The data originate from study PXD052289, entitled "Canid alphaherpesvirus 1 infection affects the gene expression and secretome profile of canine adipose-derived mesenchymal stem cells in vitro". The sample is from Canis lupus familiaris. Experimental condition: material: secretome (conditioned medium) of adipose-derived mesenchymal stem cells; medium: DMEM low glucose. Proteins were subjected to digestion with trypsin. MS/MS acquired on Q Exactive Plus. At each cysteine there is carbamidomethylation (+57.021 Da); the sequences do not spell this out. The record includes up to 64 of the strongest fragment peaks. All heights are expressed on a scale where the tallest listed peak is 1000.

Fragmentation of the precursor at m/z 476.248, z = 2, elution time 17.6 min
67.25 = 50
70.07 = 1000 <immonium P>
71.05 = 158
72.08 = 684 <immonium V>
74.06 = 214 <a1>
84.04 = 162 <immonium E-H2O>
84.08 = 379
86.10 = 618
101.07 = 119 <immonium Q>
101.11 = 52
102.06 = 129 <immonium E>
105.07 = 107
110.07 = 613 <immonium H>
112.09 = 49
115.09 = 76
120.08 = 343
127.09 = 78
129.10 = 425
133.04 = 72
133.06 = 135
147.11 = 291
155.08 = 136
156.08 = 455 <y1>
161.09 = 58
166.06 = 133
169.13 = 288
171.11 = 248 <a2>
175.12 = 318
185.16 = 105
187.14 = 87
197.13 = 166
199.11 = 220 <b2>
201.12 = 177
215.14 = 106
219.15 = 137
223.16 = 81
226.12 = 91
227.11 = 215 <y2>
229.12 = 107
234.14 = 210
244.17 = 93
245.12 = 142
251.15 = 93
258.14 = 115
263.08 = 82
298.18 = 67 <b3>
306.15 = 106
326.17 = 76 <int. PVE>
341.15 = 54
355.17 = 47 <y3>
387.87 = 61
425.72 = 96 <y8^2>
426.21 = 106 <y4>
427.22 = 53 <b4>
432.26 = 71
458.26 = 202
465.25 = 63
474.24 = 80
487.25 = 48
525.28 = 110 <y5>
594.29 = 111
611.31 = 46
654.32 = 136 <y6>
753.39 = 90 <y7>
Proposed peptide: TPVEVAQAH
How sure: 99%
Theoretical neutral mass: 950.4821 Da | Explained intensity: 43% | Backbone bonds with an ion: 8 of 8 | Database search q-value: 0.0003 | Observed mass: 950.481 Da | Stretches of unproven order: none